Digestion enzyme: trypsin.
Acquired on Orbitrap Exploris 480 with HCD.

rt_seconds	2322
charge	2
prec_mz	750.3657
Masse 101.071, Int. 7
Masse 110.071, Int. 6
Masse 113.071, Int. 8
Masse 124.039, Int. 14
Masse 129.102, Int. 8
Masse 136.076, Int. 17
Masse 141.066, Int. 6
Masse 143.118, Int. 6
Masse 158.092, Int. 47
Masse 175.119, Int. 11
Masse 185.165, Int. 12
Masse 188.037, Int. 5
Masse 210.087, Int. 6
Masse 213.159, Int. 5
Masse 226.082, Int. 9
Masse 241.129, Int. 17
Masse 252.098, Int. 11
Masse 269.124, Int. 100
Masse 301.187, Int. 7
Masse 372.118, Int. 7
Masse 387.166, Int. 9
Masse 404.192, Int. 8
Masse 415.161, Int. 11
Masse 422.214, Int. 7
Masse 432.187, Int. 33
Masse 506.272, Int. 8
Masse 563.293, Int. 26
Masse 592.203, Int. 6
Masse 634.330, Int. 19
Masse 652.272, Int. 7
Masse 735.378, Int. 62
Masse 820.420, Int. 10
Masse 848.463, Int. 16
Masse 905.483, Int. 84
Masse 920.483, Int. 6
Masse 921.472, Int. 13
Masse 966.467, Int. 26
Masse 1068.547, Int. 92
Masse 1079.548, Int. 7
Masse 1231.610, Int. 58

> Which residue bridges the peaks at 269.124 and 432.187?
Between the peaks lies a gap of 163.063, matching tyrosine (Y), for which the residue mass is 163.063.

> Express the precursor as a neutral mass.
It comes to 1498.717 Da, via (m/z − 1.00728) × 2.

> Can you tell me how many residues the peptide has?
Its length is 13 residues.

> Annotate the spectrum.
| m/z | ion |
|---|---|
| 175.119 | y1 +R |
| 506.272 | y4 +PAY |
| 563.293 | y5 +G |
| 634.330 | y6 +A |
| 735.378 | y7 +T |
| 848.463 | y8 +I |
| 905.483 | y9 +G |
| 1068.547 | y10 +Y |
| 1231.610 | y11 +Y |
| 141.066 | b1 +[Delta:H(2)C(2)]-N |
| 269.124 | b2 +Q |
| 432.187 | b3 +Y |
| 652.272 | b5 +YG |
| 158.092 | y1-NH3 |
| 252.098 | b2-NH3 |
| 415.161 | b3-NH3 |
| 113.071 | a1 |
| 241.129 | a2 |
| 404.192 | a3 |
| 101.071 | Imm-Q |
| 136.076 | Imm-Y |

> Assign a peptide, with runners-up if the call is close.
[Delta:H(2)C(2)]-NQYYGITAGPAYR
Certainty: probable, 85%
Alternatives: something unlisted, unlikely, 15%

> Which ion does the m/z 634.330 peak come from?
The peak at m/z 634.330 is the ion y6, which here means the last 6 residues (AGPAYR), charge 1+.

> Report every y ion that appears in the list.
y1, y4, y5, y6, y7, y8, y9, y10 and y11.

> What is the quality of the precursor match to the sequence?
By calculation the m/z is 750.3675, which means an error of -2.4 ppm.

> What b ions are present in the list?
b1, b2, b3 and b5.